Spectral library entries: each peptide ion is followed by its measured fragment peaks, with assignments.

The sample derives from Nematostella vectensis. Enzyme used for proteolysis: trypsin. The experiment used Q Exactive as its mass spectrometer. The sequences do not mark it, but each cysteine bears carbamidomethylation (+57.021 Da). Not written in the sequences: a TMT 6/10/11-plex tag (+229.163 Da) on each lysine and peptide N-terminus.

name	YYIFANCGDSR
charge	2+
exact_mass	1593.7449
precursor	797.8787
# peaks
• 110.07 → 23;
• 112.09 → 52 <imm(R-NH3)>;
• 115.09 → 23;
• 120.08 → 55 <imm(F)>;
• 133.04 → 84 <imm(C(cam))>;
• 136.08 → 28 <imm(Y)>;
• 158.09 → 82 <y1-NH3+>;
• 175.12 → 149 <y1+>;
• 176.16 → 75;
• 188.16 → 70;
• 230.17 → 510 <intact tag>;
• 244.14 → 28 <y2-H2O+>;
• 245.12 → 82 <y2-NH3+>;
• 248.18 → 105;
• 262.15 → 1000 <y2+>;
• 275.08 → 23 <int(NC)>;
• 333.08 → 34 <int(CGD)>;
• 365.24 → 142 <a1+>;
• 393.23 → 292 <b1+>;
• 528.30 → 74 <a2+>;
• 533.59 → 25;
• 556.29 → 300 <b2+>;
• 577.20 → 24 <y5-NH3+>;
• 594.23 → 24 <y5+>;
• 641.38 → 54 <a3+>;
• 669.38 → 222 <b3+>;
• 691.24 → 36 <y6-NH3+>;
• 708.27 → 30 <y6+>;
• 779.31 → 55 <y7+>;
• 816.45 → 161 <b4+>;
• 887.48 → 96 <b5+>;
• 926.37 → 110 <y8+>;
• 1001.52 → 53 <b6+>;
• 1039.46 → 88 <y9+>;
• 1202.52 → 137 <y10+>;
• 1333.60 → 94 <b9+>;
• 1365.58 → 61;
• 1419.60 → 32;
• 1436.62 → 103;
• 1437.62 → 324
Posterior probability: 99%

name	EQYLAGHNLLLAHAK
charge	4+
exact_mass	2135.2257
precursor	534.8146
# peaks
• 110.07 → 1000 <imm(H)>;
• 136.08 → 290 <imm(Y)>;
• 167.09 → 49 <int(GH-CO)>;
• 181.11 → 36 <int(AH-CO)>;
• 195.09 → 48 <int(GH)>;
• 200.14 → 35 <int(NL-CO)>;
• 209.10 → 59 <int(AH)>;
• 228.13 → 45 <int(NL)>;
• 230.17 → 145 <intact tag>;
• 252.11 → 36 <int(HN)>;
• 309.13 → 42 <int(GHN)>;
• 341.22 → 49 <int(NLL)>;
• 359.21 → 58 <b1+>;
• 376.27 → 234 <y1+>;
• 380.17 → 35 <int(AGHN)>;
• 447.31 → 499 <y2+>;
• 487.27 → 282 <b2+>;
• 493.25 → 39;
• 584.37 → 408 <y3+>;
• 622.34 → 86 <a3+>;
• 650.33 → 269 <b3+>;
• 655.41 → 173 <y4+>;
• 763.41 → 118 <b4+>;
• 768.49 → 104 <y5+>;
• 834.45 → 77 <b5+>;
• 881.57 → 62 <y6+>;
• 891.47 → 115 <b6+>;
• 911.52 → 42;
• 1000.54 → 67 <a7+>;
• 1028.53 → 98 <b7+>;
• 1108.70 → 48 <y8+>;
• 1114.58 → 41 <a8+>;
• 1142.57 → 351 <b8+>;
• 1211.66 → 42;
• 1227.66 → 60 <a9+>;
• 1245.76 → 53 <y9+>;
• 1255.66 → 254 <b9+>;
• 1302.78 → 33 <y10+>;
• 1368.74 → 96 <b10+>;
• 1601.99 → 35
Posterior probability: 99%

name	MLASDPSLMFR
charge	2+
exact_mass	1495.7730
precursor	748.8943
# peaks
• 104.05 → 83 <imm(M)>;
• 110.07 → 86;
• 120.08 → 145 <imm(F)>;
• 158.09 → 127 <y1-NH3+>;
• 175.12 → 585 <y1+>;
• 176.16 → 156;
• 188.16 → 109;
• 230.17 → 982 <intact tag>;
• 280.16 → 84 <int(PSL-H2O)>;
• 298.17 → 123 <int(PSL)>;
• 305.16 → 163 <y2-NH3+>;
• 333.21 → 262 <a1+>;
• 361.21 → 594 <b1+>;
• 376.27 → 88;
• 436.20 → 84 <y3-NH3+>;
• 474.29 → 314 <b2+>;
• 545.33 → 229 <b3+>;
• 632.36 → 127 <b4+>;
• 646.46 → 82;
• 647.34 → 344;
• 674.46 → 113;
• 675.40 → 92;
• 732.38 → 118 <y6-H2O+>;
• 762.37 → 232;
• 875.45 → 212;
• 913.46 → 136 <b7-H2O+>;
• 931.47 → 180 <b7+>;
• 973.57 → 1000;
• 988.54 → 149;
• 1023.49 → 102 <y9+>;
• 1044.08 → 151;
• 1044.56 → 155 <b8+>;
• 1072.64 → 329;
• 1115.68 → 119;
• 1136.57 → 165 <y10+>;
• 1143.67 → 812;
• 1228.76 → 93;
• 1256.76 → 541;
• 1338.65 → 275;
• 1369.84 → 146
Posterior probability: 99%

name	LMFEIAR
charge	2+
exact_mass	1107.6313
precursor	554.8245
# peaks
• 102.06 → 118 <imm(E)>;
• 110.07 → 394;
• 112.09 → 97 <imm(R-NH3)>;
• 114.07 → 94;
• 115.09 → 54;
• 116.07 → 74;
• 120.08 → 647 <imm(F)>;
• 136.08 → 154;
• 157.11 → 49 <y1-H2O+>;
• 158.09 → 206 <y1-NH3+>;
• 175.12 → 912 <y1+>;
• 176.16 → 89;
• 188.16 → 118;
• 229.13 → 184 <y2-NH3+>;
• 230.17 → 747 <intact tag>;
• 246.16 → 54 <y2+>;
• 248.18 → 82;
• 277.12 → 100 <int(FE)>;
• 279.12 → 47 <int(MF)>;
• 315.26 → 151 <a1+>;
• 343.25 → 297 <b1+>;
• 359.24 → 230 <y3+>;
• 376.27 → 123;
• 408.16 → 85 <int(MFE)>;
• 415.78 → 53;
• 463.31 → 49;
• 474.29 → 264 <b2+>;
• 519.25 → 48;
• 621.36 → 184 <b3+>;
• 635.35 → 98 <y5+>;
• 722.41 → 112 <a4+>;
• 750.40 → 775 <b4+>;
• 766.39 → 189 <y6+>;
• 835.49 → 63 <a5+>;
• 863.49 → 166 <b5+>;
• 879.47 → 122;
• 933.49 → 74;
• 934.52 → 48 <b6+>;
• 950.51 → 309;
• 951.51 → 1000
Posterior probability: 99%